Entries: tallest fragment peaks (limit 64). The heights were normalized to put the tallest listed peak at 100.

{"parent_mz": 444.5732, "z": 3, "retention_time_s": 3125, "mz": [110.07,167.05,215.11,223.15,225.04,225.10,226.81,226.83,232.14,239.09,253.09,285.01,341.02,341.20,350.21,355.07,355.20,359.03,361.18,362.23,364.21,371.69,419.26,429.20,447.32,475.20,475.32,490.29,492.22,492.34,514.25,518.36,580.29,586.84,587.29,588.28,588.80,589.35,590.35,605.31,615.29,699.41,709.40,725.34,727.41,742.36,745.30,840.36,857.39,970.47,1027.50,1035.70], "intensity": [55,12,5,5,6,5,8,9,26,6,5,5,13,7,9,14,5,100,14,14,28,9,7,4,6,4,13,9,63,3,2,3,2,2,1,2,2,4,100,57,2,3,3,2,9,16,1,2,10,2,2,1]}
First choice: (tmtpro)-GIDHLMEGR, low or (tmtpro)-GLDHLMEGR, low
These differ only by I and L, which have the same mass.
Identified fragments, taking the likeliest candidate: imm H 110.07; y2-NH3 215.11; DH-CO internal 225.10; y2 232.14; DH internal 253.09; b4-H2O^2 355.20; y3 361.18; b1 362.23; b4^2 364.21; y6^2 371.69; y7^2 429.20; a2 447.32; y4-NH3 475.20; b2 475.32; y4 492.22; y5-H2O 587.29; y5-NH3 588.28; b3 590.35; y5 605.31; a4 699.41; b4-H2O 709.40; y6-NH3 725.34; b4 727.41; y6 742.36; y7-NH3 840.36; y7 857.39; y8 970.47

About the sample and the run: Sample from Bdellovibrio bacteriovorus HD100. Sample conditions: strain: HD100 and K-12 MG1655; material: cell pellet; genotype: wild type; medium: Ca/HEPES buffer. Peptides were produced with trypsin as the protease. The mass spectrometer was Orbitrap Fusion Lumos.